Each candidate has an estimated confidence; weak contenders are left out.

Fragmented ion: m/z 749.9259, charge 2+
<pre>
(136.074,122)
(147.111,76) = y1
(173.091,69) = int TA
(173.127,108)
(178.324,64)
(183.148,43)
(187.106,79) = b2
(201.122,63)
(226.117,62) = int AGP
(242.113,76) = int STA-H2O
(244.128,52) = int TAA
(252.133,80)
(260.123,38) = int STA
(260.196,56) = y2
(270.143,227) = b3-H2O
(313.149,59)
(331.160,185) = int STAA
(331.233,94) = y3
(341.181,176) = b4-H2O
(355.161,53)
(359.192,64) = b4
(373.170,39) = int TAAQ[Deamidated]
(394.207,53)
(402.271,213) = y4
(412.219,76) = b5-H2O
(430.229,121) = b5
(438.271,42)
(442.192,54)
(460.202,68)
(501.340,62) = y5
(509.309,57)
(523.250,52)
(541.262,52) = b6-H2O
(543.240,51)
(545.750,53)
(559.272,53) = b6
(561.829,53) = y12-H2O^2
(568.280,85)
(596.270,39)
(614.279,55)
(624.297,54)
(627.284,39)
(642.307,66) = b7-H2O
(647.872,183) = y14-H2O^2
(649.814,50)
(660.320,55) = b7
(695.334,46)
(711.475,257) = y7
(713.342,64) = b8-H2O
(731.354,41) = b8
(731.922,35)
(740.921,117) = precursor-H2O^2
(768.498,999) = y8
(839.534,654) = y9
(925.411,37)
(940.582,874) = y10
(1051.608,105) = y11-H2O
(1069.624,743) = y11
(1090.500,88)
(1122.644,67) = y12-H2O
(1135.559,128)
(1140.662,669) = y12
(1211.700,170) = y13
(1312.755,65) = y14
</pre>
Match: VSTAAQ[Deamidated]TAGPLVAAIK [secure]
Modified residues: deamidation on Q6
Formula: C66H115N17O22
Calculated mass: 1497.8403 Da
Mass error: -2.0 ppm
Share of listed intensity explained: 81%
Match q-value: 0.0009
Neutral mass: 1497.837 Da
Residues whose order the peaks leave open: V1-S2, P10-L11

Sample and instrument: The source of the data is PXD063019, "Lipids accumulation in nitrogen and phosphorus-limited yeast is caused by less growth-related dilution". Organisms in this study: Yarrowia lipolytica and Rhodotorula toruloides. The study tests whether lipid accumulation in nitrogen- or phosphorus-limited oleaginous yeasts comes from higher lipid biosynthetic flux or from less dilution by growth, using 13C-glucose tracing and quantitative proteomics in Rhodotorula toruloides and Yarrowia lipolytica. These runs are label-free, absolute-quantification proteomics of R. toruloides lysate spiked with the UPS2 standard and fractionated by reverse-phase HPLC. Sample details: strain: IFO0880; material: cells; method: label-free data-dependent acquisition, Orbitrap Fusion Lumos. Digestion enzyme: trypsin. These are HCD spectra.